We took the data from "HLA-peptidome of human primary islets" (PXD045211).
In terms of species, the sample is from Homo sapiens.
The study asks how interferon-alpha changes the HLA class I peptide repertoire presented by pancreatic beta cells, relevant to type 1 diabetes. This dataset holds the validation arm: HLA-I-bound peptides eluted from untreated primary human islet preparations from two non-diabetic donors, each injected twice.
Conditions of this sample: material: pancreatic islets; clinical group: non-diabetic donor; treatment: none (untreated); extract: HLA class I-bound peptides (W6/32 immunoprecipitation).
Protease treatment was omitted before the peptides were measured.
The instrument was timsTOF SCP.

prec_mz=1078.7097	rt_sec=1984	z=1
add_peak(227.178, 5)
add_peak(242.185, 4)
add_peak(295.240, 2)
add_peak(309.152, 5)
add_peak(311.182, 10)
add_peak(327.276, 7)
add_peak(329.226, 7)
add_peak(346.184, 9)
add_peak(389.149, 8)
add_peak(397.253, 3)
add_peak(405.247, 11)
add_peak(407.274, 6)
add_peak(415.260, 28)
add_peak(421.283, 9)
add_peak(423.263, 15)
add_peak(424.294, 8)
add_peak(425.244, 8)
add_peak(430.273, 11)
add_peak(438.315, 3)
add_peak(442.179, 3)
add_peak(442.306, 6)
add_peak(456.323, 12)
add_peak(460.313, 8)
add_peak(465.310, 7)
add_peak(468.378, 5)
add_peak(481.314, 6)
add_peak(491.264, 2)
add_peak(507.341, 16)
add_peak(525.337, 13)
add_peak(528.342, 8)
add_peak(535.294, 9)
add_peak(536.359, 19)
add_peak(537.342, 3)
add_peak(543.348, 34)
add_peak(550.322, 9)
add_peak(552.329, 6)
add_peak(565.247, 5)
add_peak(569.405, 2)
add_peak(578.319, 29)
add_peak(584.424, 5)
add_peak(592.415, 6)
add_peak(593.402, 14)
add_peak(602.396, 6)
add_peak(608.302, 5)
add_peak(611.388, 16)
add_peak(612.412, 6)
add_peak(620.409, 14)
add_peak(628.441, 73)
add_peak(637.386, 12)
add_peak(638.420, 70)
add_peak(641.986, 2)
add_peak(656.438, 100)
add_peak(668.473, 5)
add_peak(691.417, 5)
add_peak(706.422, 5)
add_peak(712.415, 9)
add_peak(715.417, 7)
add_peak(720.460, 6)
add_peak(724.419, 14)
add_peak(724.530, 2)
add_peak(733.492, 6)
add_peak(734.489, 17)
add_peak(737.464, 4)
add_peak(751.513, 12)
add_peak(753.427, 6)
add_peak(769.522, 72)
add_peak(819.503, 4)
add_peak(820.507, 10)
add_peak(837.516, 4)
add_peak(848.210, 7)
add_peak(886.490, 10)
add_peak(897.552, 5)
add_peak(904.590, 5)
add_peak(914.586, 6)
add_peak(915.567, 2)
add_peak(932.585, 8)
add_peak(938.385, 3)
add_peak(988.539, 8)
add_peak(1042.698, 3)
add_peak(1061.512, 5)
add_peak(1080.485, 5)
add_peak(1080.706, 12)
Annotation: 227.178 internal-LI, 242.185 b2, 327.276 a3, 405.247 y3-H2O, 415.260 internal-LIST, 423.263 y3, 424.294 b4-H2O, 442.306 b4, 525.337 b5-H2O, 536.359 y4, 543.348 b5, 628.441 a6, 637.386 y5, 638.420 b6-H2O, 656.438 b6, 706.422 y6-H2O, 724.419 y6, 751.513 b7-H2O, 769.522 b7, 819.503 y7-H2O, 820.507 y7-NH3, 837.516 y7, 904.590 a8, 914.586 b8-H2O, 915.567 b8-NH3, 932.585 b8
Assignment: KLISTLIYK 0.99
Modified residues: none
Precursor mass error: +21.0 ppm
Bond coverage: 7 of 8
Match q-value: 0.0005
Source protein: Exportin-1 (XPO1, O14980)
Residues the ladder does not order: K1-L2